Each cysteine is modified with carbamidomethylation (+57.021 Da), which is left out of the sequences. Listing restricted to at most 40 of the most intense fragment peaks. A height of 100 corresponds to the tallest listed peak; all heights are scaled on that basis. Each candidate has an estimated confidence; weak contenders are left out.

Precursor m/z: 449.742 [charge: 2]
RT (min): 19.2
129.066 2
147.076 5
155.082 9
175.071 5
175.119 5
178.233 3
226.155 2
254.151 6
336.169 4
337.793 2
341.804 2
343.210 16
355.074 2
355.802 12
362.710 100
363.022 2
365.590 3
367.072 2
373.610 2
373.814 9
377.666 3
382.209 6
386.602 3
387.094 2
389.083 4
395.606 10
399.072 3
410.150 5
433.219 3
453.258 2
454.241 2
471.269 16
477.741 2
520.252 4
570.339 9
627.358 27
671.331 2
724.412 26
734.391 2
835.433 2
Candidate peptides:
1. SSPGVQPAR, firm
Modifications: none
Cleavages seen: 6 of 8
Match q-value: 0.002
Protein match: Pigment epithelium-derived factor (SERPINF1, Q95121)
Protein's organism: Bos taurus
Order not shown by the fragments: P7-A8
Fragment matches:
175.119,y1
343.210,y3
471.269,y4
570.339,y5
627.358,y6
724.412,y7
362.710,y7²⁺
175.071,b2
453.258,y4-H2O
454.241,y4-NH3
147.076,a2
155.082,int(PG)
254.151,int(PGV)
382.209,int(PGVQ)

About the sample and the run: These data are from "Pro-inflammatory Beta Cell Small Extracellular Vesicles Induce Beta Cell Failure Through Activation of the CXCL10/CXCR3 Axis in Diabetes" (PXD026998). The sample was sourced from Mus musculus. Sample conditions: strain: MIN6; material: small extracellular vesicles from beta cells; treatment: pro-inflammatory cytokines. The digestion used trypsin. The peptide ions were fragmented by HCD; the mass spectrometer was Orbitrap Fusion Lumos.